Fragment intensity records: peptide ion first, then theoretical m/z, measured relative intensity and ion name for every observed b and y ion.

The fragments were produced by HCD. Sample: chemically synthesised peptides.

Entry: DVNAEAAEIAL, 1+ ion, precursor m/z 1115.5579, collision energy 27
329.1456=130 "b3"
400.1827=240 "b4"
529.2253=380 "b5"
600.2624=580 "b6"
671.2995=620 "b7"
800.3421=1000 "b8"
913.4261=310 "b9"
984.4633=140 "b10"

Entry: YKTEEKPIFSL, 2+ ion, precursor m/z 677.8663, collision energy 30
132.1019=680 "y1"
219.1339=440 "y2"
292.1656=1000 "b2"
366.2024=130 "y3"
393.2133=170 "b3"
522.2559=100 "b4"
568.8030=90 "b9++"
576.3392=530 "y5"
596.3346=430 "y10++"
612.3190=200 "b10++"
651.2985=150 "b5"
704.4341=210 "y6"
779.3934=170 "b6"
833.4767=200 "y7"
962.5193=230 "y8"
989.5302=220 "b8"
1063.5670=980 "y9"
1136.5986=160 "b9"

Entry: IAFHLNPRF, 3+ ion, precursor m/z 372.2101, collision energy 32
166.0863=20 "y1"
185.1284=20 "b2"
322.1874=30 "y2"
392.2166=720 "y6++"
419.2401=300 "y3"
465.7509=70 "y7++"
469.2558=30 "b4"
501.2694=50 "y8++"
533.2831=560 "y4"
646.3671=1000 "y5"
783.4260=310 "y6"